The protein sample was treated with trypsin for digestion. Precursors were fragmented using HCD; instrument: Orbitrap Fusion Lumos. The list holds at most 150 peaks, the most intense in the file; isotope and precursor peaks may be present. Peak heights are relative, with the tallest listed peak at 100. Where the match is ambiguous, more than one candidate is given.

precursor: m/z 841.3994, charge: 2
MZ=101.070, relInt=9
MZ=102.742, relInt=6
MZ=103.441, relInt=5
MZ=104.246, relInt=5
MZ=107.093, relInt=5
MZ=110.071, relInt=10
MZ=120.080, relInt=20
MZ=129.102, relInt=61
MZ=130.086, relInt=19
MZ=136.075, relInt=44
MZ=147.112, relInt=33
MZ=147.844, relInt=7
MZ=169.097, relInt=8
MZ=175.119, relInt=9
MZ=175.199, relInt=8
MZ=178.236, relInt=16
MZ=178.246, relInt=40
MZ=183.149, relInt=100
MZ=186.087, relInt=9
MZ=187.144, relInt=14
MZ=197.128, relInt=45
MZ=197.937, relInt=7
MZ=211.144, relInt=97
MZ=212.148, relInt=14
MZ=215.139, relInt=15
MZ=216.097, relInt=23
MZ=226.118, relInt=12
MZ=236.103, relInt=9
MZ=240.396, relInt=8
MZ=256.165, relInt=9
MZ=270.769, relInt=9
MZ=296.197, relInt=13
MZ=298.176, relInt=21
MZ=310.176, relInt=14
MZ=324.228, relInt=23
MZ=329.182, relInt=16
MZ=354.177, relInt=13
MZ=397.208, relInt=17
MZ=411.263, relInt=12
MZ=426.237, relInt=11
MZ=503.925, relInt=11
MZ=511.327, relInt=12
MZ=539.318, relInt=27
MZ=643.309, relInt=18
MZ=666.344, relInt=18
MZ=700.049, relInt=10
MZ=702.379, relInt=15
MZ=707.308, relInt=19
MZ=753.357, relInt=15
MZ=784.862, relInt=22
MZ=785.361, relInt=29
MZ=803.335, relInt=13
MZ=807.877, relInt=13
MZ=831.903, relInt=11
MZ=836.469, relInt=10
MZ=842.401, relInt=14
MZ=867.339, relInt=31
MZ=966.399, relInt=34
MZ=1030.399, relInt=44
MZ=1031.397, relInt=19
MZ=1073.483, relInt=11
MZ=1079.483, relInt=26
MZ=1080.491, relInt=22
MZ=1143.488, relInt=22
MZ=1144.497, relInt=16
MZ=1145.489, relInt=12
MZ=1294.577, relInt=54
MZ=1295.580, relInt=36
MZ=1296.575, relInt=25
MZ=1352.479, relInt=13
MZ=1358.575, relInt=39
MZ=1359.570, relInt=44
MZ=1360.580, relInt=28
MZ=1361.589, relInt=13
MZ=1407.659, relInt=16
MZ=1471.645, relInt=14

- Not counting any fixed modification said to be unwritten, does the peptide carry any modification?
  Yes, this peptide carries carbamidomethylation on C8 and oxidation on M10.

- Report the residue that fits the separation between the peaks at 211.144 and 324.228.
  Observed 113.084, residue mass 113.084, matched to leucine or isoleucine (L/I).

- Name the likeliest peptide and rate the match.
  LPISQLYC(cam)YM(ox)SYK, 99%

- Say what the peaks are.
  147.112 y1
310.176 y2
397.208 y3
707.308 y5
867.339 y6
1030.399 y7
1143.488 y8
1358.575 y10
1471.645 y11
784.862 y12^2
211.144 b2
324.228 b3
411.263 b4
539.318 b5
129.102 y1-H2O
130.086 y1-NH3
643.309 y5-CH4SO
803.335 y6-CH4SO
966.399 y7-CH4SO
1079.483 y8-CH4SO
1294.577 y10-CH4SO
1407.659 y11-CH4SO
183.149 a2
511.327 a5
216.097 internal SQ
298.176 internal PIS
329.182 internal ISQ
426.237 internal PISQ
702.379 internal PISQLY
101.070 immonium Q
136.075 immonium Y
212.148 b2 isotope
785.361 y12^2 isotope
1031.397 y7 isotope
1080.491 y8-CH4SO isotope
1144.497 y8 isotope
1295.580 y10-CH4SO isotope
1296.575 y10-CH4SO 2nd isotope
1359.570 y10 isotope
1360.580 y10 2nd isotope
1361.589 y10 3rd isotope